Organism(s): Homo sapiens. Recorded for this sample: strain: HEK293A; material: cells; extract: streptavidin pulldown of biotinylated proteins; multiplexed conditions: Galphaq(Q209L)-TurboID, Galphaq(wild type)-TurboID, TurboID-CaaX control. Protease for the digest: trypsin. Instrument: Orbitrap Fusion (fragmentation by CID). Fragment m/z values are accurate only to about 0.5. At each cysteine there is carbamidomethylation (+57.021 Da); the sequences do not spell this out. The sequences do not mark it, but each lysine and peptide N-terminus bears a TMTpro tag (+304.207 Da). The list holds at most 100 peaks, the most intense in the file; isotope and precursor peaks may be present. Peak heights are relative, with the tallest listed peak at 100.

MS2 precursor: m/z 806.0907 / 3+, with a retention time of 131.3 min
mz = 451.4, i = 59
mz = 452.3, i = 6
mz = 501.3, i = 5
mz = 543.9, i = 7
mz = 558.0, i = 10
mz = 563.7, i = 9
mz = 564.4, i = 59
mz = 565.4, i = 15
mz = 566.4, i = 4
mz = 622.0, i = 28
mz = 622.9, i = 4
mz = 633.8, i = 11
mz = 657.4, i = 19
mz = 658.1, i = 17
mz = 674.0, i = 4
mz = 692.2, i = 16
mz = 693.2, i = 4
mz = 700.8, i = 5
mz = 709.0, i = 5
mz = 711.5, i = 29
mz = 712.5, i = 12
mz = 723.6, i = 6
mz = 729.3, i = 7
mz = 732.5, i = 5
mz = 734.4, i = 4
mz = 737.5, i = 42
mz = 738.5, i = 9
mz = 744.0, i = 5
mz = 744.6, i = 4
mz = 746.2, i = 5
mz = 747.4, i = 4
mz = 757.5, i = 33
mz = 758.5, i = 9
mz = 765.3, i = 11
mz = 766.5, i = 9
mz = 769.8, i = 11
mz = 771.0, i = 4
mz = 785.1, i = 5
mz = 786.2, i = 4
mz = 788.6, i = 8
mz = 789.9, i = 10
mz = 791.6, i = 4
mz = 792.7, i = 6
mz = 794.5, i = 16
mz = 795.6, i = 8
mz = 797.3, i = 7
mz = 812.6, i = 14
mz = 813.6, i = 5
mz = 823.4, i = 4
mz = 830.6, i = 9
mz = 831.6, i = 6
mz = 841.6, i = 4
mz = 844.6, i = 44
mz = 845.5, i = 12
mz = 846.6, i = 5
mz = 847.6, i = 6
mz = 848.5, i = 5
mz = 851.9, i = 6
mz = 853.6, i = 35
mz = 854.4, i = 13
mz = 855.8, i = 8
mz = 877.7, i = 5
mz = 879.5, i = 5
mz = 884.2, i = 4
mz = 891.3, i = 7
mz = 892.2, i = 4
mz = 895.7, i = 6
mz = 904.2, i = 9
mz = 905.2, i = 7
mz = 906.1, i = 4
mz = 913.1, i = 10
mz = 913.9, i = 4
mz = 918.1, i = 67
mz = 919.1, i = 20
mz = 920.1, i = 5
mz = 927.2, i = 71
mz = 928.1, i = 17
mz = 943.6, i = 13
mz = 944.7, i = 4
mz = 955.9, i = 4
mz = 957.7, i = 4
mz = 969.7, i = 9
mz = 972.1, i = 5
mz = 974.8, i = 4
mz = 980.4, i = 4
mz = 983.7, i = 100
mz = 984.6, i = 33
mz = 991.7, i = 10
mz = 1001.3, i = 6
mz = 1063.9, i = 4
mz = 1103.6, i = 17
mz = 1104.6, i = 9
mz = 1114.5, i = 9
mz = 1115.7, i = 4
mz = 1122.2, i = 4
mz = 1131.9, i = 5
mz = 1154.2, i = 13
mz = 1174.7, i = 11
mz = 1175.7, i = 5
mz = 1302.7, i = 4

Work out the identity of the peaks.
451.4 y1, 564.4 y2, 711.5 y3, 812.6 y4, 943.6 y5, 1103.6 y6, 1174.7 y7, 1302.7 y8, 830.6 y11++, 757.5 b4, 1114.5 b7, 558.0 b7++, 622.0 b8++, 657.4 b9++, 737.5 b10++, 853.6 b12++, 927.2 b13++, 983.7 b14++, 844.6 b12-H2O++, 918.1 b13-H2O++, 452.3 y1 isotope, 565.4 y2 isotope, 712.5 y3 isotope, 758.5 b4 isotope, 813.6 y4 isotope, 944.7 y5 isotope, 1104.6 y6 isotope, 1115.7 b7 isotope, 1175.7 y7 isotope

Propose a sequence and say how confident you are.
EHGEPFIQACMTFLK
Confidence in the match: 0.99

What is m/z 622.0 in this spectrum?
The ion observed at m/z 622.0 is b8++. It represents the first 8 residues (EHGEPFIQ), charge 2+.

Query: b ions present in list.
b4, b7, b8, b9, b10, b12, b13 and b14.